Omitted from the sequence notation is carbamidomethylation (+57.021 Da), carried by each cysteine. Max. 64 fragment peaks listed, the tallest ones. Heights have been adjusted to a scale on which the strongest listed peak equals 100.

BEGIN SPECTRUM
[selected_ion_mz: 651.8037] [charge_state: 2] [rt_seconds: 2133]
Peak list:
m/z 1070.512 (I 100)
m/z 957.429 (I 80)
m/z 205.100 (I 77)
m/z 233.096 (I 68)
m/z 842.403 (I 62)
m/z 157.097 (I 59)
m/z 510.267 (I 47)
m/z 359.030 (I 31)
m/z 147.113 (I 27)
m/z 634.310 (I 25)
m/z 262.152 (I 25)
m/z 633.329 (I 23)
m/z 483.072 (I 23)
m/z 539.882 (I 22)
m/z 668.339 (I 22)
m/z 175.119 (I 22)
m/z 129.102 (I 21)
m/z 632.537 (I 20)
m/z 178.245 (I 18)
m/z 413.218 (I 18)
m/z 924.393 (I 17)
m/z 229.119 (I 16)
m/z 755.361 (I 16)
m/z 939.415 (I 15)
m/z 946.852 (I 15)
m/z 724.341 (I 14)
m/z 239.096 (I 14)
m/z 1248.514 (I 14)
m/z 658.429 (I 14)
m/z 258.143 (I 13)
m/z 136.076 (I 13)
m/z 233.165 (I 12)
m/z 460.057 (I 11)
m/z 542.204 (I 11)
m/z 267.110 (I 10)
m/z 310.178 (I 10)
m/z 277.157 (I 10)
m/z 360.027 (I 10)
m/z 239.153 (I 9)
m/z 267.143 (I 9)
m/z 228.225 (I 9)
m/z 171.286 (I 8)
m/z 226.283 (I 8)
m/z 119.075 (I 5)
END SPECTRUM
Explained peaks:
y(1): 147.11
y(3): 413.22
y(4): 510.27
y(6): 668.34
y(7): 755.36
y(8): 842.40
y(9): 957.43
y(10): 1070.51
b(2): 233.10
y(1)-H2O: 129.10
y(2)-H2O: 258.14
y(9)-H2O: 939.42
a(2): 205.10
int. LD: 229.12
int. HE: 267.11
Proposed sequence: TMLDSSASPHEK
Est. probability: 0.99
Other contenders: none
Elemental formula: C53H87N15O21S | Precursor mass error: +0.5 ppm | Intensity explained: 55% | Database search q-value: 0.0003 | Observed mass: 1301.593 Da | Order taken from the database: T1-M2, A7-S8, H10-E11

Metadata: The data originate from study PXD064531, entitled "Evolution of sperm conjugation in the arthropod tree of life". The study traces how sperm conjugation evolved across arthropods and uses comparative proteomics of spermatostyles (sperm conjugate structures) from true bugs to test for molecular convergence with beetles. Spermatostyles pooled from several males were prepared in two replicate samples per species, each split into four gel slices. The sample: organism: Cuerna striata; material: spermatostyles (pooled from several males); extract: SDS-PAGE gel slice, in-gel tryptic digest; fraction: gel slice 3. Protease for the digest: trypsin. The instrument was Orbitrap Fusion Lumos.